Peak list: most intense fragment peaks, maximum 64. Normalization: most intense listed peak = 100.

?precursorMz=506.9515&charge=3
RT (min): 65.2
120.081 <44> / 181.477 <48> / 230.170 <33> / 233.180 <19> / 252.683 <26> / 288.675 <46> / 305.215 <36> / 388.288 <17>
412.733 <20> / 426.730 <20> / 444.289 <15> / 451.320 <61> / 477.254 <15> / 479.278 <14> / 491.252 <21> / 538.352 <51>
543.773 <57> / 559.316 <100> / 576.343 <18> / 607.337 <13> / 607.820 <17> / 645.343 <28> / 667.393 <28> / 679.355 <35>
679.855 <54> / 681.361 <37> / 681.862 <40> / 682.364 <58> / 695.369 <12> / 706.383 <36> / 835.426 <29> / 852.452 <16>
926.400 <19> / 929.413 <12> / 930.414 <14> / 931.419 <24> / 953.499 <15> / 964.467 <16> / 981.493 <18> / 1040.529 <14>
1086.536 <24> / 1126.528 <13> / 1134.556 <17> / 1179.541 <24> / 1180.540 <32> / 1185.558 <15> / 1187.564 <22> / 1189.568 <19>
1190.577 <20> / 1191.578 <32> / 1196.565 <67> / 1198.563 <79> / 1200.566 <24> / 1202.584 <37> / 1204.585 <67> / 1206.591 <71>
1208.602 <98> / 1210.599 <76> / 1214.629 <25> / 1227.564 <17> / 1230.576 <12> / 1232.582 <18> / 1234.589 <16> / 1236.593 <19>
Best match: (tmtpro)-RDFEESK(tmtpro) (0.98)
Calculated mass: 1517.8335 Da
Error: -0.5 ppm
Bonds covered: 4 of 6
Residues the ladder does not order: R1-D2, F3-E4
Fragment assignments:
b2-NH3: 559.316
y1: 451.320
y2: 538.352
b2++: 288.675
Imm-F: 120.081
cleaved tag: 305.215
b3-NH3: 706.383
b4-NH3: 835.426
y3: 667.393
b5++: 491.252
b4++: 426.730
b5: 981.493
b2: 576.343
b4: 852.452
b5-NH3: 964.467
a5: 953.499
y6-H2O: 1040.529

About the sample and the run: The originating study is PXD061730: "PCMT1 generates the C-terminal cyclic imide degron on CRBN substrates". Species in the dataset: Homo sapiens and Mus musculus. Proteins were cut into peptides with trypsin. Setup: Orbitrap Eclipse, HCD.